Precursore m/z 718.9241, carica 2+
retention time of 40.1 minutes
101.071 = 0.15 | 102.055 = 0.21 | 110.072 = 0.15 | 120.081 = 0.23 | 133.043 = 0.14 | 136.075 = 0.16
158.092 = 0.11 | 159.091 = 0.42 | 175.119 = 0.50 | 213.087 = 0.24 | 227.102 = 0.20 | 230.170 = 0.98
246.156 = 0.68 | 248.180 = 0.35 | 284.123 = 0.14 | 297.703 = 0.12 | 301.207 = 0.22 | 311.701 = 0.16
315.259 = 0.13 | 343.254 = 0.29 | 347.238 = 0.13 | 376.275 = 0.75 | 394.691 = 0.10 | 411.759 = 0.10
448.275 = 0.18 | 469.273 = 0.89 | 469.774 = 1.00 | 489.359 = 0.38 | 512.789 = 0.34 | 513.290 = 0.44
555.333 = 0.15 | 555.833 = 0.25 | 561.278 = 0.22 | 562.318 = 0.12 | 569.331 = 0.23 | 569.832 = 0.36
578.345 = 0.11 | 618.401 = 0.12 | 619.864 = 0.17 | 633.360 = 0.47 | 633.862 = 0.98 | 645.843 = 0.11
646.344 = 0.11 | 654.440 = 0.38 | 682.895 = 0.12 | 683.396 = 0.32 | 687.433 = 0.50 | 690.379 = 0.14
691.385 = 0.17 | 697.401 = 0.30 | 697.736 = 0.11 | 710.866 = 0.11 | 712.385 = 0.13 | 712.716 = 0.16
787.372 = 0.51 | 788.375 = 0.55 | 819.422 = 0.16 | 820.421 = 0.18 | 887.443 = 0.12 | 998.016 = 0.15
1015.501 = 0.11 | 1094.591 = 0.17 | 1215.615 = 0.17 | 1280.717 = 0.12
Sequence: not identified

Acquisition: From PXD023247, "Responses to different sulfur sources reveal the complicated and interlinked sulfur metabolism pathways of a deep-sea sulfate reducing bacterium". The sample was taken from Oceanidesulfovibrio marinus. Conditions of this sample: run type: fraction series; strain: CS1; material: cells. Digestion of the proteins employed trypsin. The measurements used Q Exactive Plus as the mass spectrometer and HCD for fragmentation.